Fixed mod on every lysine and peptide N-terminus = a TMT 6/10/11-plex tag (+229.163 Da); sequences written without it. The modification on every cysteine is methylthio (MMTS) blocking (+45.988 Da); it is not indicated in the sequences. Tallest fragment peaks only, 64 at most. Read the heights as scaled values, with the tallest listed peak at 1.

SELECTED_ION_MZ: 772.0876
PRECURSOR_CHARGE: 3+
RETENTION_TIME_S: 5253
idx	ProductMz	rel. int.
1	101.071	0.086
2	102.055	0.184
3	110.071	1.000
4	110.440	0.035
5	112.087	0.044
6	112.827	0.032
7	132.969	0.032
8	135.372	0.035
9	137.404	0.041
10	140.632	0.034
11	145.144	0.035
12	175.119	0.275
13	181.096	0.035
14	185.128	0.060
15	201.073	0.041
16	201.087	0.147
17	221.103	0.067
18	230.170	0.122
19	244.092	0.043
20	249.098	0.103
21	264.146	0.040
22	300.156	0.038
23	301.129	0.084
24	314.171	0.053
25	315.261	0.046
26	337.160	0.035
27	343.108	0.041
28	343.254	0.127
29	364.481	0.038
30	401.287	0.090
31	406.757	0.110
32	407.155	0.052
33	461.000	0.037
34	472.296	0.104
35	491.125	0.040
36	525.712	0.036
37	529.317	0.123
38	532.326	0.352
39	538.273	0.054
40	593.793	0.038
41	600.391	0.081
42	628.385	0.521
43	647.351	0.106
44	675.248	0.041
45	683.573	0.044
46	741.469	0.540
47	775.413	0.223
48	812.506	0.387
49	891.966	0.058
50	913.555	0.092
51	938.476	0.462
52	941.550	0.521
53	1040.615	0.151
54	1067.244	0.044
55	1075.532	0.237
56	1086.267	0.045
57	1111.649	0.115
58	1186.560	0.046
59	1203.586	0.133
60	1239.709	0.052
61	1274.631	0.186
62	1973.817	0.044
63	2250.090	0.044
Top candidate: LEGVLAEVAQHYQDMLIR (confidence 0.99)
Mods: only the fixed ones
Formula: C100[13C]4H169N26[15N]O30S
Error: +2.4 ppm
Share of listed intensity explained: 87%
Bond coverage: 16 of 17
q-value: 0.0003
Protein: Ras GTPase-activating-like protein IQGAP1 (IQGAP1, U3KM82)
Protein positions: 638-655
Order not shown by the fragments: none
Fragment assignments: 101.071: immonium Q, 102.055: immonium E, 110.071: immonium H, 112.087: immonium R-17, 175.119: y1, 185.128: internal LA, 201.087: internal AE, 230.170: intact tag, 244.092: internal QD, 300.156: internal AEV, 301.129: internal HY, 314.171: internal LAE, 315.261: a1, 337.160: internal AQH, 343.254: b1, 401.287: y3, 407.155: internal YQD, 472.296: b2, 529.317: b3, 532.326: y4, 538.273: y8^2+, 593.793: y9-17^2+, 600.391: a4, 628.385: b4, 647.351: y5, 741.469: b5, 775.413: y6, 812.506: b6, 891.966: b14^2+, 913.555: a7, 938.476: y7, 941.550: b7, 1040.615: b8, 1075.532: y8, 1111.649: b9, 1186.560: y9-17, 1203.586: y9, 1239.709: b10, 1274.631: y10

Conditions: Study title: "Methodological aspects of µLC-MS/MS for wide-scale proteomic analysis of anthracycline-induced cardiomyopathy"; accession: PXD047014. This sample is of Oryctolagus cuniculus origin. The study tests whether microflow LC-MS/MS can replace nanoflow LC-MS/MS for deep TMT-based proteomics, applied to rabbit left ventricular myocardium from severe daunorubicin-induced cardiomyopathy. Three daunorubicin-treated and three saline control rabbits were TMT-labelled, pooled, and analysed after 1D or 2D (high-pH fractionation) separation. Sample conditions: strain: New Zealand White; material: left ventricular myocardium; tmt channels: daunorubicin-treated and saline control, 3 animals each. Digested with trypsin. Note that the data were acquired on Q Exactive with HCD fragmentation.